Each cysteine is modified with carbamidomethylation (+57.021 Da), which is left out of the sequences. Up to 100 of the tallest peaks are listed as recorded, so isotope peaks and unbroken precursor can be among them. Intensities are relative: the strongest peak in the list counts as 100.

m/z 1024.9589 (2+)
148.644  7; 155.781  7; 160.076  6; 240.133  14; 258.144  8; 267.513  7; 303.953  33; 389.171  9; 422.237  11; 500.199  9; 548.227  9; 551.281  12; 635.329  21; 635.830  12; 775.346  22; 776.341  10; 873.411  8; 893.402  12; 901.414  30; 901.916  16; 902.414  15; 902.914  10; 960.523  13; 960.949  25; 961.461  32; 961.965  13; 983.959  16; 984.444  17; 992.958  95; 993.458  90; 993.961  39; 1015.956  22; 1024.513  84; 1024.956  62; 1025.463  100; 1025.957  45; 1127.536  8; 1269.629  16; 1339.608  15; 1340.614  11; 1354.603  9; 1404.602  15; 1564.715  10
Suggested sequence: SAETEKEM[Oxidation]ATM[Oxidation]KEEFQK
Probability: 90%
Could also be: none
Chemical formula: C84H137N21O34S2; Theoretical neutral mass: 2047.9078 Da; Mass error: -2.2 ppm; Backbone bonds with an ion: 5 of 16; Neutral mass: 2047.903 Da; Residues whose order the peaks leave open: S1-T4, E5-E7, A9-E13, F15-K17
Identified fragments: 258.144 (y2-NH3); 389.171 (b4); 422.237 (y3); 500.199 (b5-H2O); 551.281 (y4); 775.346 (b7); 992.958 (p-CH4SO++); 993.458 (p-CH4SO++ 13C); 993.961 (p-CH4SO++ 13C2); 1015.956 (p-H2O++); 1024.956 (p++); 1025.463 (p++ 13C); 1025.957 (p++ 13C2); 1127.536 (y9)

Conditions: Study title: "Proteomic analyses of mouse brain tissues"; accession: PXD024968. The sample is from Mus musculus. Protease used: trypsin. MS/MS on Q Exactive HF, fragmentation by HCD.